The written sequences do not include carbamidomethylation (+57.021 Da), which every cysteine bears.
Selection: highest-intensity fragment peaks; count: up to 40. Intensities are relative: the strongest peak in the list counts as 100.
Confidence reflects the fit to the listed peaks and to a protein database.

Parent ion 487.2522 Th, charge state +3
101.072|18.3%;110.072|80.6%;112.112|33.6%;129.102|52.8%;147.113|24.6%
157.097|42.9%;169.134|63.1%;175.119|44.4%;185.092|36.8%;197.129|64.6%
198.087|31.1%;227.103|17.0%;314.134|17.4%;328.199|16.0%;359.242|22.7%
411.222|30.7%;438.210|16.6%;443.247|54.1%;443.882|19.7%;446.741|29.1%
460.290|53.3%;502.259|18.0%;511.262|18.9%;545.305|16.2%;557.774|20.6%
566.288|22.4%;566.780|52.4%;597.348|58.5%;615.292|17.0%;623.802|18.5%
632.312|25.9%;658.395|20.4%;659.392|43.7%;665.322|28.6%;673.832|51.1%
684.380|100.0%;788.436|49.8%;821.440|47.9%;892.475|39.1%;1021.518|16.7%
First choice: (+26)-LGNQEAHSHTALR
Confidence in the match: 30%
Lower-ranked matches: another sequence or form, 70%
Explained peaks: 101.07 [imm(Q)]; 110.07 [imm(H)]; 112.11 [a1]; 169.13 [a2]; 175.12 [y1]; 197.13 [b2]; 359.24 [y3]; 411.22 [y7++]; 446.74 [y8++]; 460.29 [y4]; 502.26 [y9-H2O++]; 511.26 [y9++]; 566.29 [y10-H2O++]; 566.78 [y10-NH3++]; 597.35 [y5]; 623.80 [y11-NH3++]; 632.31 [y11++]; 684.38 [y6]; 821.44 [y7]; 892.48 [y8]; 1021.52 [y9]

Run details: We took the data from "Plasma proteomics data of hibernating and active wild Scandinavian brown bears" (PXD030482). The sample was sourced from Ursus arctos arctos. Experimental condition: material: blood plasma (EDTA); extract: 50K MWCO filter permeate. The peptides result from digestion with trypsin. The peptide ions were fragmented by HCD; the mass spectrometer was Q Exactive HF.